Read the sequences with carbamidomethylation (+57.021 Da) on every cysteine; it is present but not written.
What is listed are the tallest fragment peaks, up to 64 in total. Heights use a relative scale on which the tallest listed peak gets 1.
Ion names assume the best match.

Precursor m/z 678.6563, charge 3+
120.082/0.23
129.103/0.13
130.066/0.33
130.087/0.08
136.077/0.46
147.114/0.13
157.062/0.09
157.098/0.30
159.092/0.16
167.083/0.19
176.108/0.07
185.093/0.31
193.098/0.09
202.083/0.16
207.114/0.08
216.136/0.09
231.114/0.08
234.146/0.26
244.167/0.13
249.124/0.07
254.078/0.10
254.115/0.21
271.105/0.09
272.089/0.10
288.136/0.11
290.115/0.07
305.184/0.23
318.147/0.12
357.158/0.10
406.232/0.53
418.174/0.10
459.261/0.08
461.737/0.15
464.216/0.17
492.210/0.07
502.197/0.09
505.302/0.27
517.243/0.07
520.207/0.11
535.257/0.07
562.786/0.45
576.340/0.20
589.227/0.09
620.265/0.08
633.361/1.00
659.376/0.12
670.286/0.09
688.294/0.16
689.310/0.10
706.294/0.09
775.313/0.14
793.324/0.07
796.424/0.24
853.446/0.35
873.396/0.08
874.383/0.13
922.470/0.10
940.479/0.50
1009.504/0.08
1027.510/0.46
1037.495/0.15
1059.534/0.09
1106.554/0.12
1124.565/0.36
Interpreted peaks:
mz,ion
147.11,y(1) +K
234.15,y(2) +S
305.18,y(3) +A
406.23,y(4) +T
505.30,y(5) +V
576.34,y(6) +A
633.36,y(7) +G
796.42,y(8) +Y
853.45,y(9) +G
940.48,y(10) +S
1027.51,y(11) +S
1124.57,y(12) +P
562.79,y(12) 2+
129.10,y(1)-H2O
130.09,y(1)-NH3
216.14,y(2)-H2O
922.47,y(10)-H2O
461.74,y(10)-H2O 2+
1009.50,y(11)-H2O
1106.55,y(12)-H2O
272.09,b(3)-H2O
520.21,b(5)-H2O
706.29,b(6)-H2O
793.32,b(7)-H2O
157.10,int. PS-CO
167.08,int. PS-H2O
185.09,int. PS
231.11,int. FT-H2O
249.12,int. FT
288.14,int. TW
492.21,int. PSSGY
120.08,immonium F
136.08,immonium Y
159.09,immonium W
Assignment: N[Deamidated]SSFTWSVPSSGYGAVTASK [0.50] or NSSFTWSVPSSGYGAVTASK with an M+1 precursor [0.50]
From protein: Smoothelin-like protein 2 (SMTNL2, Q2TAL5); Protein's organism: Homo sapiens; Neutral mass: 2032.947 Da

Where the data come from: The biological source of the sample is Homo sapiens. The protein sample was treated with trypsin for digestion. Frag. method: HCD.